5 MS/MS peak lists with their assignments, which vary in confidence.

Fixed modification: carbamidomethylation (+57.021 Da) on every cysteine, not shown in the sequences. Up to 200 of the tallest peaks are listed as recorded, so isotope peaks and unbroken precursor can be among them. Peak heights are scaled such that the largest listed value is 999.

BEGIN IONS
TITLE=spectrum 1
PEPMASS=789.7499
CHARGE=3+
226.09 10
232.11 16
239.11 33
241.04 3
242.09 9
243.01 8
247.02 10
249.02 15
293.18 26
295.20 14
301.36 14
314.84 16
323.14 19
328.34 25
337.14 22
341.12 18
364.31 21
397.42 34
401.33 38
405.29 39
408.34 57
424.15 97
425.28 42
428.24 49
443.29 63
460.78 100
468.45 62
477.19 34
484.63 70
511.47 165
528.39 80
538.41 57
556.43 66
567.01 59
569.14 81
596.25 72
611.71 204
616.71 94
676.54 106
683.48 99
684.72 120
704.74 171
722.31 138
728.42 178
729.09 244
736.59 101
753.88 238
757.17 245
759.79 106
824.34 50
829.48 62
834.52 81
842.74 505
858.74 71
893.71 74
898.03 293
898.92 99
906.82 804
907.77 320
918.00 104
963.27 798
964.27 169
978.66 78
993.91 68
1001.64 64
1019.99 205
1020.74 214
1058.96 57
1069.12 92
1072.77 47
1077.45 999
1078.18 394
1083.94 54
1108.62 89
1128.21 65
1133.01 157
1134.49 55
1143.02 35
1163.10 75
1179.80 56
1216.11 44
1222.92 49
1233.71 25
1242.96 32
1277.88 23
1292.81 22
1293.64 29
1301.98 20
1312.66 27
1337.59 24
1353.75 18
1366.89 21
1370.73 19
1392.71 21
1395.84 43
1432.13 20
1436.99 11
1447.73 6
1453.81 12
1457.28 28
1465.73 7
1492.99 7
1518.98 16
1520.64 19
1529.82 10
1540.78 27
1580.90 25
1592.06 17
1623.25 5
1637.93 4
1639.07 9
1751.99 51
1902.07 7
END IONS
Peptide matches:
  LTDLLQDIYASNPQHQELLR	95%
Peaks accounted for: 401.33: y3; 443.29: b4; 528.39: a5; 556.43: b5; 611.71: y10^2+; 728.42: y12^2+; 842.74: y14^2+; 906.82: y15^2+; 963.27: y16^2+; 1019.99: y17^2+; 1020.74: y8; 1077.45: y18^2+; 1134.49: y9; 1233.71: b11; 1292.81: y11

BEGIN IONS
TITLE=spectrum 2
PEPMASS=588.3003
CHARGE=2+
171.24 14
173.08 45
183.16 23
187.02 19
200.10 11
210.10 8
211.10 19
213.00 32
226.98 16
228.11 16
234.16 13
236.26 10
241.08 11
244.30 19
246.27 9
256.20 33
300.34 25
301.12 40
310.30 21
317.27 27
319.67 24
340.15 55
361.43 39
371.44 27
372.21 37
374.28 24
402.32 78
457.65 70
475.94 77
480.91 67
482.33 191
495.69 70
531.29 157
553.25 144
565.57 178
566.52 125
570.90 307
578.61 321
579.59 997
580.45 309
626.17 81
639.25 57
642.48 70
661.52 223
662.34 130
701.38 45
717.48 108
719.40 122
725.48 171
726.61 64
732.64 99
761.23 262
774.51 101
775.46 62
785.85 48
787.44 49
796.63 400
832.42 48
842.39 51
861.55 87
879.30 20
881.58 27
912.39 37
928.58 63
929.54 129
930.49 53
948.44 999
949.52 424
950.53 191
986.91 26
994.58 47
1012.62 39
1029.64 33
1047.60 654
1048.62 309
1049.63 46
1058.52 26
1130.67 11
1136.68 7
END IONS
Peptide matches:
  KVSSYEFSTK	98%
Peaks accounted for: 317.27: y3-18; 374.28: a4; 402.32: b4; 482.33: y4; 565.57: b5; 579.59: precursor-18^2+; 774.51: y6; 775.46: y6 M+1; 861.55: y7; 928.58: b8; 948.44: y8; 949.52: y8 M+1; 1012.62: b9-17; 1047.60: y9; 1048.62: y9 M+1

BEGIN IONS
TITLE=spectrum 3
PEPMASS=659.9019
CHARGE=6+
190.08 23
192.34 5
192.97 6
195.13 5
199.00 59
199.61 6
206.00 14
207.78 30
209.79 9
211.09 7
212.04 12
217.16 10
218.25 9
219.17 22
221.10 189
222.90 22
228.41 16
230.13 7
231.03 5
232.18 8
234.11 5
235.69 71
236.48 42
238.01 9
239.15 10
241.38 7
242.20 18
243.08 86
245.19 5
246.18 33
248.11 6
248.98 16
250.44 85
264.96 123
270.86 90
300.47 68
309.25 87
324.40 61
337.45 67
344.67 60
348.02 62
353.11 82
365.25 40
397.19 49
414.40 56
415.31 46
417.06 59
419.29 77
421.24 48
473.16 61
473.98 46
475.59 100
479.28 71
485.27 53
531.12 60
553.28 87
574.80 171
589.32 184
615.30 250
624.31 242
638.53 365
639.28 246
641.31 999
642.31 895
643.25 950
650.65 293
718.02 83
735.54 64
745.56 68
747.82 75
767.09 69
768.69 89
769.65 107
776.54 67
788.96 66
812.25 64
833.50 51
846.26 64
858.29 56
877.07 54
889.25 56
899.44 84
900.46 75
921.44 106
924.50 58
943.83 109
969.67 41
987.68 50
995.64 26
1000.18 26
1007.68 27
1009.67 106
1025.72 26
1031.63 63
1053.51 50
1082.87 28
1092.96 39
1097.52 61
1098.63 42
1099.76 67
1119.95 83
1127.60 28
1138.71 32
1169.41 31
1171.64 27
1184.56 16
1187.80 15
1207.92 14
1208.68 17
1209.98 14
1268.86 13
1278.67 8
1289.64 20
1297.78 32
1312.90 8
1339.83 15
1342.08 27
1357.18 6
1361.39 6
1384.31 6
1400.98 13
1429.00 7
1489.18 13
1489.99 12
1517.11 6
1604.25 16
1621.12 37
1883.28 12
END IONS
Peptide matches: no confident match

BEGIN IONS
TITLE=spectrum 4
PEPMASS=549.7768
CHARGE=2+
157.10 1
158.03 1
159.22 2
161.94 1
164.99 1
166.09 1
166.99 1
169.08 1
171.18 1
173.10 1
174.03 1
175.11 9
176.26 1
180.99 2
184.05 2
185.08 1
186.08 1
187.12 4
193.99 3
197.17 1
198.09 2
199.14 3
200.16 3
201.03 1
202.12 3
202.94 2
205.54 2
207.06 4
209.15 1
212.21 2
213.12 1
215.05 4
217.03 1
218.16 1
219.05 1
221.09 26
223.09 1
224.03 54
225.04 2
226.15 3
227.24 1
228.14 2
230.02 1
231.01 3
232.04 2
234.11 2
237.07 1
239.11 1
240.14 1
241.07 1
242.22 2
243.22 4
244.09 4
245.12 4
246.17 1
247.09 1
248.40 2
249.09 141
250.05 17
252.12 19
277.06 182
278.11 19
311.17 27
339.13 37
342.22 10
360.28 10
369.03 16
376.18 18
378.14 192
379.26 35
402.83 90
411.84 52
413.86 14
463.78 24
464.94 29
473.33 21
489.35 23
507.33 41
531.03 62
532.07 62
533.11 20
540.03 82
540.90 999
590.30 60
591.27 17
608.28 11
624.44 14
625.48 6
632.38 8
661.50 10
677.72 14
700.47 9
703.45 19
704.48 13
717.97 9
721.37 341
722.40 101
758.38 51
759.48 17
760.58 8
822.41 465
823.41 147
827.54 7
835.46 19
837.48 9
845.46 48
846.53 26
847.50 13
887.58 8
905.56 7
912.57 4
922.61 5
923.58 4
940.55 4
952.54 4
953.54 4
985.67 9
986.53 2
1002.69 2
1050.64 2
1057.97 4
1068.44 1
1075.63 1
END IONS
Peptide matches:
  LYTPDQYAK	65%
Peaks accounted for: 249.09: a2; 277.06: b2; 378.14: b3; 379.26: b3 M+1; 402.83: y7-18^2+; 411.84: y7^2+; 540.90: precursor-18^2+; 590.30: b5; 591.27: b5 M+1; 721.37: y6; 722.40: y6 M+1; 822.41: y7; 823.41: y7 M+1

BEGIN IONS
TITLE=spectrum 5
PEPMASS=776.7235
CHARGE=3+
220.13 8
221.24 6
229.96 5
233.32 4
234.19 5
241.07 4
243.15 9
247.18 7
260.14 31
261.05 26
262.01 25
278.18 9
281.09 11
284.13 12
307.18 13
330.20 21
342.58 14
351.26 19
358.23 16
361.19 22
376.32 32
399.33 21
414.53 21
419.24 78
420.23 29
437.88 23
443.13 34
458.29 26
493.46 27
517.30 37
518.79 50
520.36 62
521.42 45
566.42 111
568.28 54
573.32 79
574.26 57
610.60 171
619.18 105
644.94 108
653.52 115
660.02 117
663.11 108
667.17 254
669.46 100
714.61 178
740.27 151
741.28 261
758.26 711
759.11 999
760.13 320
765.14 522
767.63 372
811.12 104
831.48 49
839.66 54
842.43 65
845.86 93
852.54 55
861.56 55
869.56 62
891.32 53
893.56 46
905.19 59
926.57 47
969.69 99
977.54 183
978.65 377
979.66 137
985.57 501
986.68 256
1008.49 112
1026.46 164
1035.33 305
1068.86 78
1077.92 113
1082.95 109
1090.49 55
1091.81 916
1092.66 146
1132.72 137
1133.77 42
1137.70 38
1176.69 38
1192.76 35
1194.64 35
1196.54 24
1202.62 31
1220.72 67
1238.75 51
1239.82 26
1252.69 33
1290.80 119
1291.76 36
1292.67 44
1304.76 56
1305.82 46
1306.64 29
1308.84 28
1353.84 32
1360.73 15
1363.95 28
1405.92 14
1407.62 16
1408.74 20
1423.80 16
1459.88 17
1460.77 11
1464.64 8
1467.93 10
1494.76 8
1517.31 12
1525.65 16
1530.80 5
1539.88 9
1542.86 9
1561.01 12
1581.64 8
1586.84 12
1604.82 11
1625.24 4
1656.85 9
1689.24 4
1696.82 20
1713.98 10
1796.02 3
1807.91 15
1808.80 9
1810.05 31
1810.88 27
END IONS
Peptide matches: no confident match

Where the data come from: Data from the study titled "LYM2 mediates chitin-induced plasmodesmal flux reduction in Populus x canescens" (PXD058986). Taxon: Populus tremula x Populus alba. The study asks whether poplar LYM2 paralogs and PcLYM2-2 splice variants are made as proteins and bind chitin. Leaf protein extracts of soil-grown grey poplar were enriched on chitin magnetic beads, and the pull-downs were separated by SDS-PAGE, digested in-gel and analysed by LC-MS/MS; there is no control group. The proteins had been digested by trypsin. What were the spectra measured on? LTQ Orbitrap Velos. Fragments were measured at unit resolution, so match them within 0.5 m/z.